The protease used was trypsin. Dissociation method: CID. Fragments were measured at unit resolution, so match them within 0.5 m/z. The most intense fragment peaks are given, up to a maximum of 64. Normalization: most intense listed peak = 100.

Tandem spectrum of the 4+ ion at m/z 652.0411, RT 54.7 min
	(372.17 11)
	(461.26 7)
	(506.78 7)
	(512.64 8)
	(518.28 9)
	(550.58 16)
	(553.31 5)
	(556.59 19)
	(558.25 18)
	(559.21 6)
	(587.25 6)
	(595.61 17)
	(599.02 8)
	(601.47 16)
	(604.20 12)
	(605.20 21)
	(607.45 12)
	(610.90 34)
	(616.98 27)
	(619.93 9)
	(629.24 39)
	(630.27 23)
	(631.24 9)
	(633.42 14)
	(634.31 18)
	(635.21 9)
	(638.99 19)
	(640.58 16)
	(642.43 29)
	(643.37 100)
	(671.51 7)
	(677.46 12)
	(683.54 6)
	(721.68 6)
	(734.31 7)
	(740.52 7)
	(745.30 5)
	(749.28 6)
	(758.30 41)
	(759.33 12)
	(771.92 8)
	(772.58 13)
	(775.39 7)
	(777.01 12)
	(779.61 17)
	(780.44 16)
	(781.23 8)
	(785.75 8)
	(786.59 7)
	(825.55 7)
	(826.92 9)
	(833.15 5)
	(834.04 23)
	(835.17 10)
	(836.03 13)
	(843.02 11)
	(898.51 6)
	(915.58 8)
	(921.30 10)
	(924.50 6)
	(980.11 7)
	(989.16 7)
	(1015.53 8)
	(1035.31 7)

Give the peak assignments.
y3 = 372.17, y4 = 558.25, y5 = 629.24, y6 = 758.30, y7 = 921.30, y7 2+ = 461.26, y8 = 1035.31, y13 2+ = 826.92, b11 2+ = 671.51, b13 2+ = 785.75, b14 2+ = 843.02, b15 2+ = 924.50, b16 2+ = 989.16, b13-H2O 2+ = 777.01, b14-H2O 2+ = 834.04, y4 isotope = 559.21, y6 isotope = 759.33

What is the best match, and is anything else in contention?
EHLSKNEDKYPTQNYEAWSEH
Confidence: 90%

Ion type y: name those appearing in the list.
y3, y4, y5, y6, y7, y8 and y13.